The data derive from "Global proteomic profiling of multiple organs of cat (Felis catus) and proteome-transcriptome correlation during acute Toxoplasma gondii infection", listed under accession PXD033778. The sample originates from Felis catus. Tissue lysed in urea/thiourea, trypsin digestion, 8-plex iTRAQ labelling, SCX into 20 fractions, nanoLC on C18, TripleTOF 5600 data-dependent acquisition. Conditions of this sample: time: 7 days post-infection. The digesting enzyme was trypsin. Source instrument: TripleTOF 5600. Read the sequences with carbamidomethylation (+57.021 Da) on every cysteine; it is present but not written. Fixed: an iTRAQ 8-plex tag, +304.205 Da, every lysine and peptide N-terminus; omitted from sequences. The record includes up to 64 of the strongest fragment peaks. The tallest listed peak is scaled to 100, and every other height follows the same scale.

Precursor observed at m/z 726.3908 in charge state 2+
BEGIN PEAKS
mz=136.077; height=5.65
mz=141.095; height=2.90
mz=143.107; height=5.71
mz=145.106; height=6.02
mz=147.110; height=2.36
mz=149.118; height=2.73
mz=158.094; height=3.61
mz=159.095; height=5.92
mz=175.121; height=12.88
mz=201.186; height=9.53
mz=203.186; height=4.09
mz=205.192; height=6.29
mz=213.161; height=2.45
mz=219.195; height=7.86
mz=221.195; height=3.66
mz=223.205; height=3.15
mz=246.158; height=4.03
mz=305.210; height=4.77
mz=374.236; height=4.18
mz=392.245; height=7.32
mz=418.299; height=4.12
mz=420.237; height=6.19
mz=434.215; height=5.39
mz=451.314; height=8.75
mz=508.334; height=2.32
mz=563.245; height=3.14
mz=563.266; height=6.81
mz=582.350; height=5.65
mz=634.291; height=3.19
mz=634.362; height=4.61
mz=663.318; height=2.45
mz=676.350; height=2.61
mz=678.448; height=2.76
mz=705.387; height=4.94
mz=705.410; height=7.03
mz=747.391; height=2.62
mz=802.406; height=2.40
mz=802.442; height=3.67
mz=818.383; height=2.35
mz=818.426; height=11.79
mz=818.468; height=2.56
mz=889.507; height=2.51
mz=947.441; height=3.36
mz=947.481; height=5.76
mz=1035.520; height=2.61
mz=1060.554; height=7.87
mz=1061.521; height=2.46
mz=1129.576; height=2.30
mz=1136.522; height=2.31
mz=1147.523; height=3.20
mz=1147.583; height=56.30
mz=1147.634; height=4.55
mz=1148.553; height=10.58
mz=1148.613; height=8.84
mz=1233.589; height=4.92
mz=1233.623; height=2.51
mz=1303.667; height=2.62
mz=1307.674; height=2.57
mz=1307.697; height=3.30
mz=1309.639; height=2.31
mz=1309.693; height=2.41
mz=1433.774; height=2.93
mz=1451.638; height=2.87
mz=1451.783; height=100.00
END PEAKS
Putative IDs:
* SLEAIAEQMR	99%
Calculated monoisotopic mass: 1450.7757 Da
Precursor error: -5.9 ppm
Intensity explained: 41%
Bond coverage: 8 of 9
Protein's organism: Felis catus
Measured neutral mass: 1450.767 Da
Peak labels: 158.094: y1-NH3; 175.121: y1; 392.245: b1; 434.215: y3; 563.266: y4; 634.291: y5; 634.362: b3; 705.410: b4; 747.391: y6; 818.426: y7; 947.481: y8; 1060.554: y9; 1451.783: precursor